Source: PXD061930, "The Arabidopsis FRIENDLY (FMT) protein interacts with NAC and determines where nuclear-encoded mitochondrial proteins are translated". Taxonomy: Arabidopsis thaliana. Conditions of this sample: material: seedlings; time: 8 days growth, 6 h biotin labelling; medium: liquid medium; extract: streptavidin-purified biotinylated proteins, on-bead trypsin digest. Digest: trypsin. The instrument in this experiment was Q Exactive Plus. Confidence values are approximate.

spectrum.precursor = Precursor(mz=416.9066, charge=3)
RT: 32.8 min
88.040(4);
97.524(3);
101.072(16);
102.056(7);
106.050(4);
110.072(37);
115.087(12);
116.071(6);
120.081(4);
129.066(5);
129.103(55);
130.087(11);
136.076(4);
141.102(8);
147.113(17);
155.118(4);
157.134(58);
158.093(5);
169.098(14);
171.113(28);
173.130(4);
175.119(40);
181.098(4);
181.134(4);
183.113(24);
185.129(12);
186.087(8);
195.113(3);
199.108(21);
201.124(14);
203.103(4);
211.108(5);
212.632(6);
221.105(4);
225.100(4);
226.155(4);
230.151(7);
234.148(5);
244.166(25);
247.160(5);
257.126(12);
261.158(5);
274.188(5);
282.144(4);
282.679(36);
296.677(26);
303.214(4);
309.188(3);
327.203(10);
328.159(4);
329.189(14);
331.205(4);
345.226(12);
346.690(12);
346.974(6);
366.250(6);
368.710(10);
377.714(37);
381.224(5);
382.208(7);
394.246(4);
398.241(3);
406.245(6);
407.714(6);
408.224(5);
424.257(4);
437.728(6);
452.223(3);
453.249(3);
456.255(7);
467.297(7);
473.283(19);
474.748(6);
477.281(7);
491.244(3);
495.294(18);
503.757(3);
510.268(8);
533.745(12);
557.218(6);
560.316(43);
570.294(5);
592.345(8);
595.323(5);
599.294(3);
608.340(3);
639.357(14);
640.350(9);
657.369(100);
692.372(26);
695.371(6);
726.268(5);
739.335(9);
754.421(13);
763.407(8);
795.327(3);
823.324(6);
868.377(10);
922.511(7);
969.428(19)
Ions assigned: immonium Q (101.072), internal PA-CO (141.102), y1-NH3 (158.093), internal PA (169.098), a2 (171.113), y1 (175.119), b2-H2O (181.098), internal PP (195.113), b2 (199.108), b4 2+ (212.632), internal KP (226.155), internal TK (230.151), y2 (274.188), internal PPS (282.144), b6 2+ (296.677), b3 (327.203), y6 2+ (329.189), y3 (345.226), y7-H2O 2+ (368.710), y7 2+ (377.714), internal KPAP (394.246), internal TKPA (398.241), b4-H2O (406.245), b4 (424.257), y9-NH3 2+ (453.249), y4-NH3 (456.255), a5 (467.297), y4 (473.283), b5-H2O (477.281), b5 (495.294), y5 (560.316), b6 (592.345), y6-H2O (639.357), y6 (657.369), y7 (754.421), y9 (922.511)
Best match: PTKPAPPSQAVR
Chance of being right: 0.99
Elemental formula: C55H93N17O16; Error: -0.5 ppm; Protein match: RGG repeats nuclear RNA binding protein C (RGGC, Q9LVT8); Position in protein: 44-55; Organism: Arabidopsis thaliana; Measured neutral mass: 1247.698 Da; Termini: one end was not made by the enzyme; Residues the ladder does not order: P1-T2